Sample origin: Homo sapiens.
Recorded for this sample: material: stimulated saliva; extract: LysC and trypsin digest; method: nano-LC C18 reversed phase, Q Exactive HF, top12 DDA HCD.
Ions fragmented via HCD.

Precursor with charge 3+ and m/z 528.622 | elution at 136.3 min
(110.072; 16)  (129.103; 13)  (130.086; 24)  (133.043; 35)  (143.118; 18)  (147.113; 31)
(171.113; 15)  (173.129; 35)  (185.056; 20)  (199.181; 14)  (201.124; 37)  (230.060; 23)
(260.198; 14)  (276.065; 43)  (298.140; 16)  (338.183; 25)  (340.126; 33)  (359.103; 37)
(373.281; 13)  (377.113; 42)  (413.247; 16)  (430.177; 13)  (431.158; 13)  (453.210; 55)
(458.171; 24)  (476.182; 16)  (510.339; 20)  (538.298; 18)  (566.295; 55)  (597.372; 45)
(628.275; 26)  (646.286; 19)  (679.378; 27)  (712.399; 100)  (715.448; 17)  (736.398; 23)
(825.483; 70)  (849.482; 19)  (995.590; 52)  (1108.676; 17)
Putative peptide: C[Carbamidomethyl]DTVLGLLDSHLIK, secure
PTMs: carbamidomethylation on C1
Chemical formula: C69H118N18O22S
Backbone bonds with an ion: 12 of 13
Protein match: 14-3-3 protein sigma (SFN, P31947)
Species: Homo sapiens
Precursor neutral mass: 1582.844 Da
Peak identities: 712.399 (y(6)), 825.483 (y(7)), 453.210 (internal-LDSH), 995.590 (y(9)), 597.372 (y(5)), 276.065 (b(2)), 377.113 (b(3)), 359.103 (b(3)-18), 201.124 (internal-TV), 133.043 (a(1)), 173.129 (internal-TV-28), 340.126 (internal-DSH), 147.113 (y(1)), 628.275 (b(6)-18), 338.183 (internal-SHL), 458.171 (b(4)-18), 130.086 (y(1)-17), 510.339 (y(4)), 646.286 (b(6)), 143.118 (internal-LG-28), 1108.676 (y(10)), 413.247 (y(7)(2+)), 110.072 (immonium H), 476.182 (b(4)), 171.113 (internal-LG), 260.198 (y(2)), 373.281 (y(3)), 129.103 (y(1)-18)